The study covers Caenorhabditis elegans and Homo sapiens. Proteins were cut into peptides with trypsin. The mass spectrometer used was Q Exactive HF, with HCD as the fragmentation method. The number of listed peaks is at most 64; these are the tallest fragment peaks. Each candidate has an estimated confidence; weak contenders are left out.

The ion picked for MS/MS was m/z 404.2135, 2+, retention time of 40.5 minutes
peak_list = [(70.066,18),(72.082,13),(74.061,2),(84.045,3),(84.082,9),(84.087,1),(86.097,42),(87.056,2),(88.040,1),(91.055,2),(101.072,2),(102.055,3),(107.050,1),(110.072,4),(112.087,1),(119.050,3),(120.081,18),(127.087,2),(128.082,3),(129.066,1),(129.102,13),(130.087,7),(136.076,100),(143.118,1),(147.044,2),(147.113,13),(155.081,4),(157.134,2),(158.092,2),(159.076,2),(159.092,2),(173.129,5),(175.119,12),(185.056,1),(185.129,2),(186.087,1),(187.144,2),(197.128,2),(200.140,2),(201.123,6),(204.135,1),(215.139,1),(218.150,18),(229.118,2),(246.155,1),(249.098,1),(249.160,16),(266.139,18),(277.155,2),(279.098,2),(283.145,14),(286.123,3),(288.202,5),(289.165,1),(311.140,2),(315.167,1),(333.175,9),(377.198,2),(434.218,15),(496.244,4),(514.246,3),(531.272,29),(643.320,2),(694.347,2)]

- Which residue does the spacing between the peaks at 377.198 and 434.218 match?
  Observed difference: 57.020. Matching residue: glycine (G). Residue mass: 57.021.

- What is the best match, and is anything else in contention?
  1) IYPGMAR (0.99)

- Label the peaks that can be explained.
  y1 at 175.119; y2 at 246.155; y3 at 377.198; y4 at 434.218; y5 at 531.272; y5²⁺ at 266.139; b2 at 277.155; y1-NH3 at 158.092; y5-NH3 at 514.246; a2 at 249.160; int(PG-CO) at 127.087; int(PG) at 155.081; int(PGM) at 286.123; imm. P at 70.066; imm. L/I at 86.097; imm. R-NH3 at 112.087; imm. Y at 136.076

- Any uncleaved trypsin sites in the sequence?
  No missed cleavages.

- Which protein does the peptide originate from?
  Ammonium transporter AmtB-like domain-containing protein (rhr-1, Q22947, Caenorhabditis elegans), residues 366 to 372 (not unique: other genes encoding it, 1).

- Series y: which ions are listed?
  y1, y2, y3, y4 and y5.